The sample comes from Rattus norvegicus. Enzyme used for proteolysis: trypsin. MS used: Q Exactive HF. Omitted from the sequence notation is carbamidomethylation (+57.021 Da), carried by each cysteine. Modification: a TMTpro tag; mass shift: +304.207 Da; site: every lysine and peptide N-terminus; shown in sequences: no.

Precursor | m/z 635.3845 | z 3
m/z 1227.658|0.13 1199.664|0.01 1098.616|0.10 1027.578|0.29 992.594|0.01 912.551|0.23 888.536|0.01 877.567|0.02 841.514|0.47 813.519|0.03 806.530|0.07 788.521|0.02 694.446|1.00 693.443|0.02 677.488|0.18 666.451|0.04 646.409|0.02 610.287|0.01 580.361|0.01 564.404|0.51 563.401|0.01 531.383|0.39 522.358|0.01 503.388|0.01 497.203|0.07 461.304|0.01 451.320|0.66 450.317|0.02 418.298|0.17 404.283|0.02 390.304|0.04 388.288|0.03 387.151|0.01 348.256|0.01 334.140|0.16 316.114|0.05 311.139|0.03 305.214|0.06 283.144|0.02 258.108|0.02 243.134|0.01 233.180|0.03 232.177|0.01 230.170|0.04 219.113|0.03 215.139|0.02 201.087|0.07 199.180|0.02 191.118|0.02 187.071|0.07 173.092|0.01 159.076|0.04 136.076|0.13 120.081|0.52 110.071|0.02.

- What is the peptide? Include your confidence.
  IIYFADAELLK
Confidence: 0.99
Other possibilities: n/a

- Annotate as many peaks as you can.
  451.320 [y1]; 564.404 [y2]; 677.488 [y3]; 806.530 [y4]; 877.567 [y5]; 992.594 [y6]; 418.298 [b1]; 531.383 [b2]; 694.446 [b3]; 841.514 [b4]; 912.551 [b5]; 1027.578 [b6]; 1098.616 [b7]; 1227.658 [b8]; 788.521 [y4-H2O]; 390.304 [a1]; 503.388 [a2]; 666.451 [a3]; 813.519 [a4]; 1199.664 [a8]; 159.076 [int AD-CO]; 173.092 [int AE-CO]; 187.071 [int AD]; 191.118 [int FA-CO]; 201.087 [int AE]; 215.139 [int EL-CO]; 219.113 [int FA]; 243.134 [int EL]; 258.108 [int ADA]; 283.144 [int YF-CO]; 311.139 [int YF]; 316.114 [int DAE]; 334.140 [int FAD]; 387.151 [int ADAE]; 497.203 [int YFAD]; 120.081 [Imm-F]; 136.076 [Imm-Y]; 305.214 [cleaved tag]